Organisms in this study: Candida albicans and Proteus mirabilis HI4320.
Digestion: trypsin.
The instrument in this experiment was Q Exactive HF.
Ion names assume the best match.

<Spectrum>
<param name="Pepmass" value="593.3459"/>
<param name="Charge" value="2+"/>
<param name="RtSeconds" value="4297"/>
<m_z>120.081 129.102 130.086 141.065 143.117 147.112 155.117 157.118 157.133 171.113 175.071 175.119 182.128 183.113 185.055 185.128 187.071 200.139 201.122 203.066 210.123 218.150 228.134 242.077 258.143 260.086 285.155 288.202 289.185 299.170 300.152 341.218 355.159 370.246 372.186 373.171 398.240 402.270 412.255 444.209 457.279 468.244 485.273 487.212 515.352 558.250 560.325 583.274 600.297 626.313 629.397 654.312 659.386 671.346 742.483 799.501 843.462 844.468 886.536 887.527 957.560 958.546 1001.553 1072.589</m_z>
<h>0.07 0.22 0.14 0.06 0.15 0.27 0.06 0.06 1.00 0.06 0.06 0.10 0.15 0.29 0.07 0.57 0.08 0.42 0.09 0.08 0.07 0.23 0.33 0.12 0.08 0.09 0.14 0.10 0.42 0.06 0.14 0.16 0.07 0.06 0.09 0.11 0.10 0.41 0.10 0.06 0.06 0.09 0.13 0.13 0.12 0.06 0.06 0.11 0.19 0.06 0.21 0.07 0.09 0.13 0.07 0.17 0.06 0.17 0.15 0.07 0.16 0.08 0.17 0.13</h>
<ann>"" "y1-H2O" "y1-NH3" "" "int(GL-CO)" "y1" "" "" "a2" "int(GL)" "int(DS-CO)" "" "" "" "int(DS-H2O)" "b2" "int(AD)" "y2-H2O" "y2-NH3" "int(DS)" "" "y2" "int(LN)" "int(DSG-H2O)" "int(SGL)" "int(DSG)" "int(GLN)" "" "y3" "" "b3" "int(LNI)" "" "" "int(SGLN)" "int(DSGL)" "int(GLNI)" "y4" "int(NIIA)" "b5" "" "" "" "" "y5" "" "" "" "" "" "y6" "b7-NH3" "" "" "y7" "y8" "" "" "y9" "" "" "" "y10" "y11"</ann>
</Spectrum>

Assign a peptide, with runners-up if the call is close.
LADSGLNIIAAK (confidence 0.99)